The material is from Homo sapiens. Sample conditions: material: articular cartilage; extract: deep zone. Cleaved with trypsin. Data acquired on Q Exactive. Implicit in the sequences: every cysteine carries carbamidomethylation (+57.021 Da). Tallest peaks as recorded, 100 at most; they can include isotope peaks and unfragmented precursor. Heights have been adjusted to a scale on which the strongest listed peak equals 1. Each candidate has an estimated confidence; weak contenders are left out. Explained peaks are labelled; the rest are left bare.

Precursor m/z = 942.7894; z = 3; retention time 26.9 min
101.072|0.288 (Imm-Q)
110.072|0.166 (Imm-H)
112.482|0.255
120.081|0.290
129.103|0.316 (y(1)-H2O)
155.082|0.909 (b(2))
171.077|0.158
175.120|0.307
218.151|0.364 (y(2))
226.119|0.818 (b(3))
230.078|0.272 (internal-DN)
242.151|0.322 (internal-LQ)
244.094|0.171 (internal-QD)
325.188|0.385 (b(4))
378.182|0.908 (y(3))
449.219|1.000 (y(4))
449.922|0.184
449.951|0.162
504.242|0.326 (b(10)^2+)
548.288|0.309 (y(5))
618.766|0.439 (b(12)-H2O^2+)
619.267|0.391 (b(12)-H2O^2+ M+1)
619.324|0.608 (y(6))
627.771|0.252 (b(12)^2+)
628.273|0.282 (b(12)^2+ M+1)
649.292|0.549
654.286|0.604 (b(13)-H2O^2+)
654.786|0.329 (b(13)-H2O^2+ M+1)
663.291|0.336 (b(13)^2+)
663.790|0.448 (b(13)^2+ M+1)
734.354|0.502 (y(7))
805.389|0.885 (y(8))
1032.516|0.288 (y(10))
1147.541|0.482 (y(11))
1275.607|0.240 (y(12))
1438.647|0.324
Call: PGAVNACHLSCSALLQDNIADAVACAK (99%)
Precursor error: +7.2 ppm
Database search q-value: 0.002
Protein: Lysozyme C (LYZ, P61626)
Location: 89-115
Species: Homo sapiens
Precursor neutral mass: 2825.346 Da
Termini: one end was not made by the enzyme
Residues the ladder does not order: P1-G2, N5-S10, C11-S12, N18-I19, A26-K27